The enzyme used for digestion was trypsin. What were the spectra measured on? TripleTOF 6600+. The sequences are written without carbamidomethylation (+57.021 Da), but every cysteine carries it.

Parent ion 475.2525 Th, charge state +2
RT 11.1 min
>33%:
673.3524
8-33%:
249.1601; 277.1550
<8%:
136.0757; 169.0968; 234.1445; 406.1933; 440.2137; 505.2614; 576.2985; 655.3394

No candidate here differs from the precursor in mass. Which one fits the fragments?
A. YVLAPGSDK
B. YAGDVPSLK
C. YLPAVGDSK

Option C.

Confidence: 0.99
Identified fragments: 234.1445 = y2, 406.1933 = y4, 505.2614 = y5, 576.2985 = y6, 673.3524 = y7, 277.1550 = b2, 655.3394 = y7-H2O, 249.1601 = a2, 169.0968 = int(PA), 440.2137 = int(PAVGD), 136.0757 = Y immonium